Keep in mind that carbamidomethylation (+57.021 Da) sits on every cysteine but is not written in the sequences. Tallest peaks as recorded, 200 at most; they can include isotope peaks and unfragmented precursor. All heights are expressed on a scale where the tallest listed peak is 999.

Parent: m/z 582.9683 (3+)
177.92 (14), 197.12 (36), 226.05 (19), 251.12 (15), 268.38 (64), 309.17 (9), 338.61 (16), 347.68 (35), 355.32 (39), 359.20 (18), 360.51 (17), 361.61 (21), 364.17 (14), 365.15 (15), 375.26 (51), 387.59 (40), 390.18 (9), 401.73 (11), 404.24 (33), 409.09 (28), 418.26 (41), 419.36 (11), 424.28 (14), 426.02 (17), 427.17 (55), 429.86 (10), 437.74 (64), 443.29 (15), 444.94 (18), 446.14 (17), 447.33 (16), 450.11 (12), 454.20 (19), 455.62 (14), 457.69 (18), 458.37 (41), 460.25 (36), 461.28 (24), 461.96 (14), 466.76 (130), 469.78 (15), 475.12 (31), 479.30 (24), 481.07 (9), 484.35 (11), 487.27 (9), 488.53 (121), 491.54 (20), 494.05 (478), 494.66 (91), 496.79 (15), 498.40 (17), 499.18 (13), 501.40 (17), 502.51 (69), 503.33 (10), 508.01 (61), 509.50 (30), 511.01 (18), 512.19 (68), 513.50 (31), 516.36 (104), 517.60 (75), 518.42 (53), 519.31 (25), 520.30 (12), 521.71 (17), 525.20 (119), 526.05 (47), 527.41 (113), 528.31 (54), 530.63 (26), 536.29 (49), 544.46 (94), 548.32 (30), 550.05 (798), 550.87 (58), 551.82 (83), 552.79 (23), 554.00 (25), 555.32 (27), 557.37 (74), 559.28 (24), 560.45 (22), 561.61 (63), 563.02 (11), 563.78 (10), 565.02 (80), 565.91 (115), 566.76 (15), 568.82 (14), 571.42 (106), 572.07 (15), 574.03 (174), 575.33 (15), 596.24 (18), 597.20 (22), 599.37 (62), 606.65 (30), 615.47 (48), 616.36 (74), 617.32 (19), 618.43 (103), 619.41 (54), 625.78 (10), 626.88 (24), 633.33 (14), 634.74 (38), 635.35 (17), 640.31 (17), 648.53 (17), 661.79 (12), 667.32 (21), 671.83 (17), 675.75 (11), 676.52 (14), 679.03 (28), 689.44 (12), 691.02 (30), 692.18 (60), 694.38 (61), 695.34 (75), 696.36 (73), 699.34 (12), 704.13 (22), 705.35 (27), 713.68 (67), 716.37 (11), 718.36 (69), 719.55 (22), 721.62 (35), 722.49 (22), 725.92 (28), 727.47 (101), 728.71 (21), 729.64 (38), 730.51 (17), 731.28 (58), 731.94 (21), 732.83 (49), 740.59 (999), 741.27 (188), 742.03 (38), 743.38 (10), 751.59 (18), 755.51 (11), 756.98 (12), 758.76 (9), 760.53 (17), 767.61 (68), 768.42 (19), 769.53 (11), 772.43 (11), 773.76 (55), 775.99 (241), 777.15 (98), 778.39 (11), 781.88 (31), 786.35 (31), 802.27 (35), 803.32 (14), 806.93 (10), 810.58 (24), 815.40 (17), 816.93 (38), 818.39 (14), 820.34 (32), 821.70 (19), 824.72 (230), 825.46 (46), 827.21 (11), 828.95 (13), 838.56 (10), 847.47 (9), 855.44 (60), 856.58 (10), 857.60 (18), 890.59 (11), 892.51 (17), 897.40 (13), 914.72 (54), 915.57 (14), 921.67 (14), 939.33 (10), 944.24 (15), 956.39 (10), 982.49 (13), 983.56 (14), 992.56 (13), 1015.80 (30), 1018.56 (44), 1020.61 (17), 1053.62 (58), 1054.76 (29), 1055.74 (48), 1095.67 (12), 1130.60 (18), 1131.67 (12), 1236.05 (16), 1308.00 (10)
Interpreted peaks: y13++ (740.59), y15+++ (550.05), y13+++ (494.05), y14++ (775.99), y15++ (824.72), b11-H2O++ (565.91), y9++ (527.41), b12++ (618.43), y6 (727.47), y5 (599.37), b7 (694.38), y7 (855.44), y9 (1053.62), y3 (375.26), b2 (197.12), b6-H2O (548.32), y9 isotope (1054.76), b5 (479.30), y7 isotope (856.58)
Top hit: VPAPNSQPTQQSHSIR, 99%
PTMs: none; Chemical formula: C73H119N25O25; Precursor error: +1.2 ppm; Intensity explained: 38%; Bonds covered: 10 of 15; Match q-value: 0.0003; Measured neutral mass: 1745.883 Da; Residues the ladder does not order: P4-N5, S6-Q7, P8-T9, S14-R16

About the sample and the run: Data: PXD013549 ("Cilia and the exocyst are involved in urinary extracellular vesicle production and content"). The material is from Canis lupus familiaris. Experimental condition: strain: MDCK; material: extracellular vesicles from conditioned medium; medium: MEM with 5% exosome-depleted FBS; extract: ultracentrifugation pellet, tryptic digest. The protease here was trypsin. MS instrument: LTQ Orbitrap Elite. Expect fragment mass errors of up to 0.5 m/z.